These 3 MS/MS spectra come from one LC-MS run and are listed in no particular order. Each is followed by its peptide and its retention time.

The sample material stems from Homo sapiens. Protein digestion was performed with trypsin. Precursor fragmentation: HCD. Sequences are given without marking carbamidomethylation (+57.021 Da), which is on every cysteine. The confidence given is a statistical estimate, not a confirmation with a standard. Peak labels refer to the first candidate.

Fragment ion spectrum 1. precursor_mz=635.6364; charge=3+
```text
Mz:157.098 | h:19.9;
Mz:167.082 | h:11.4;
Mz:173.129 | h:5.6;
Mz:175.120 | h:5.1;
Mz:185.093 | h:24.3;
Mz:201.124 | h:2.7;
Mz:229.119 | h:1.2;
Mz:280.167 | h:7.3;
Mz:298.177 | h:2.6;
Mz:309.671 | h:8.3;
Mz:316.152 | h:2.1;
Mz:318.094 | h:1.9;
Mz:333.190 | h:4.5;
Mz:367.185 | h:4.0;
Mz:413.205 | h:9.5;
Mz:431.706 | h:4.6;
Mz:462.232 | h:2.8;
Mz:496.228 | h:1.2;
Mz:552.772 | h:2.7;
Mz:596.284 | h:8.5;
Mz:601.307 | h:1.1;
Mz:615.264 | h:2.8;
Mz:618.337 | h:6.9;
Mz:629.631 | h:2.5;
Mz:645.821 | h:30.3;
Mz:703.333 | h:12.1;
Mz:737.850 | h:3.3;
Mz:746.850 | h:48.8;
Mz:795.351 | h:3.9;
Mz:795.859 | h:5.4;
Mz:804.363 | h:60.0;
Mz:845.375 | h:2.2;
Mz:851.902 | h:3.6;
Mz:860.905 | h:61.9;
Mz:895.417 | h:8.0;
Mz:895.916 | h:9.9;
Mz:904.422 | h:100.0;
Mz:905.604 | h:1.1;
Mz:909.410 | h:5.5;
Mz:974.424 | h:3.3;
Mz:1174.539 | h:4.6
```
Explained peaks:
- 175.120: y1
- 333.190: y3
- 462.232: y4
- 618.337: y5
- 309.671: y5²⁺
- 367.185: y6²⁺
- 431.706: y7²⁺
- 496.228: y8²⁺
- 552.772: y9²⁺
- 596.284: y10²⁺
- 645.821: y11²⁺
- 703.333: y12²⁺
- 746.850: y13²⁺
- 804.363: y14²⁺
- 860.905: y15²⁺
- 904.422: y16²⁺
- 185.093: b2
- 298.177: b3
- 413.205: b4
- 615.264: b6
- 601.307: y5-NH3
- 845.375: y7-NH3
- 974.424: y8-NH3
- 1174.539: y10-NH3
- 737.850: y13-H2O²⁺
- 795.351: y14-H2O²⁺
- 851.902: y15-H2O²⁺
- 895.417: y16-H2O²⁺
- 895.916: y16-NH3²⁺
- 167.082: b2-H2O
- 280.167: b3-H2O
- 157.098: a2
- 629.631: precursor-H2O³⁺
- 173.129: internal SL-CO
- 201.124: internal SL
- 229.119: internal LD
- 316.152: internal SLD
- 318.094: internal DSD
- 795.859: y14-H2O²⁺+i
Top candidate: PSLDSDVSLEEDRESAR
Match probability: 0.99
tR = 33.9 min

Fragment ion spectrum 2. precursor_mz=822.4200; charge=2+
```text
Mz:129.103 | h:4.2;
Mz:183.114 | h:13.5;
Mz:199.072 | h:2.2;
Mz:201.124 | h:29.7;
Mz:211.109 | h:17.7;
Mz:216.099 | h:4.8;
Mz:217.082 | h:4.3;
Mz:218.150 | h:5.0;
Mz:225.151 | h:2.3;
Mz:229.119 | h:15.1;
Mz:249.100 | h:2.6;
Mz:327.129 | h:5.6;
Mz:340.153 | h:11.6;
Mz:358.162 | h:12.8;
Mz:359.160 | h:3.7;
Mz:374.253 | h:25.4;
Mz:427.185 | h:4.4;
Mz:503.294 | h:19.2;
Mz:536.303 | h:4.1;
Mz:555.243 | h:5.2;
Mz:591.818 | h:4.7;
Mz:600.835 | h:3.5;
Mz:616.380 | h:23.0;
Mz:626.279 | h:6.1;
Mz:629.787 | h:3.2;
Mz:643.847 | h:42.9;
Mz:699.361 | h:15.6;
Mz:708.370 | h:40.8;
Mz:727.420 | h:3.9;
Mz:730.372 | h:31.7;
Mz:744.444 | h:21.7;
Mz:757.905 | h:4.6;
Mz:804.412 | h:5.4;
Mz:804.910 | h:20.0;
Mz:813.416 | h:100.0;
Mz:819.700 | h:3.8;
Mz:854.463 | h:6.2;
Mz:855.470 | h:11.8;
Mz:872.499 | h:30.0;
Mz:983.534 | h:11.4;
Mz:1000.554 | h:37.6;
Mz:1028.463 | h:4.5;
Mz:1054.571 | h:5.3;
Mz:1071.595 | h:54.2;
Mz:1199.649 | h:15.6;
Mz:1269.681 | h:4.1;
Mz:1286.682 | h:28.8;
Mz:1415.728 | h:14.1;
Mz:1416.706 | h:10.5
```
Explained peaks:
- 218.150: y2
- 374.253: y3
- 503.294: y4
- 616.380: y5
- 744.444: y6
- 872.499: y7
- 1000.554: y8
- 1071.595: y9
- 536.303: y9²⁺
- 1199.649: y10
- 1286.682: y11
- 643.847: y11²⁺
- 1415.728: y12
- 708.370: y12²⁺
- 757.905: y13²⁺
- 229.119: b2
- 358.162: b3
- 1028.463: b9
- 129.103: y1-H2O
- 727.420: y6-NH3
- 855.470: y7-NH3
- 983.534: y8-NH3
- 1054.571: y9-NH3
- 591.818: y10-NH3²⁺
- 699.361: y12-H2O²⁺
- 211.109: b2-H2O
- 340.153: b3-H2O
- 427.185: b4-H2O
- 555.243: b5-H2O
- 626.279: b6-H2O
- 201.124: a2
- 813.416: precursor-H2O²⁺
- 199.072: internal ES-H2O
- 216.099: internal SQ
- 217.082: internal ES
Top candidate: EVESQAQQQLERAK
Match probability: 0.90
tR = 26.8 min

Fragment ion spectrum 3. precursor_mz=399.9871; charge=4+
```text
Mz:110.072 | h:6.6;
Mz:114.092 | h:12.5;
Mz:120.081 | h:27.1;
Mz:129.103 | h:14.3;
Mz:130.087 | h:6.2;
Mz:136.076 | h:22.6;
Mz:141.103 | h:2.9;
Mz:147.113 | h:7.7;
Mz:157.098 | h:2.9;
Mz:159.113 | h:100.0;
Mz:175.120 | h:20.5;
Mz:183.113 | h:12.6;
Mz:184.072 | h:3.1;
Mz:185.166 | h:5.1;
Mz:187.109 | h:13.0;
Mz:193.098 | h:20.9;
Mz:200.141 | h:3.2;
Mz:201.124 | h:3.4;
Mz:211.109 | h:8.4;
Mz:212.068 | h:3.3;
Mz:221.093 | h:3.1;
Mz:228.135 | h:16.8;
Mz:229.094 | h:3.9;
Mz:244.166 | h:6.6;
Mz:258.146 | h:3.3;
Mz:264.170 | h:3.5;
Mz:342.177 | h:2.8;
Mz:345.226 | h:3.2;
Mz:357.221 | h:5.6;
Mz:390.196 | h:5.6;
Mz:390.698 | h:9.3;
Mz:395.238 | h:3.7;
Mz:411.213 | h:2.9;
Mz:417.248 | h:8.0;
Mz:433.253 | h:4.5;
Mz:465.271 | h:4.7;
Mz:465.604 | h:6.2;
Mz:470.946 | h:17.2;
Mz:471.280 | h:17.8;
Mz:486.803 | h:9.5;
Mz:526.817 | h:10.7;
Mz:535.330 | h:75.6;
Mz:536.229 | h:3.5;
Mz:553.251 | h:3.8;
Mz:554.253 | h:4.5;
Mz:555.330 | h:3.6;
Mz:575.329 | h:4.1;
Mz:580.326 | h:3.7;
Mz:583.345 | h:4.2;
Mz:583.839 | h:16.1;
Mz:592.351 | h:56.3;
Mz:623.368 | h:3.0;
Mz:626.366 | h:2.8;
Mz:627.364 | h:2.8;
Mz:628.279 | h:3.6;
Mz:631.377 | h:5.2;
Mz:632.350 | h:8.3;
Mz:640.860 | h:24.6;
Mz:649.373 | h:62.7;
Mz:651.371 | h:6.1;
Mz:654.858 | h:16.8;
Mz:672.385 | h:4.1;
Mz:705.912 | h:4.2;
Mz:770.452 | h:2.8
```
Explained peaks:
- 175.120: y1
- 417.248: y3
- 631.377: y5
- 486.803: y8²⁺
- 535.330: y9²⁺
- 357.221: y9³⁺
- 592.351: y10²⁺
- 395.238: y10³⁺
- 649.373: y11²⁺
- 433.253: y11³⁺
- 705.912: y12²⁺
- 470.946: y12³⁺
- 187.109: b2
- 770.452: y6-NH3
- 526.817: y9-NH3²⁺
- 583.345: y10-H2O²⁺
- 583.839: y10-NH3²⁺
- 640.860: y11-NH3²⁺
- 159.113: a2
- 200.141: internal LN-CO
- 228.135: internal LN
- 229.094: internal NN
- 342.177: internal LNN
- 471.280: y12³⁺+i
Top candidate: SVLNNPGKRTIIER
Match probability: 0.95
tR = 27.8 min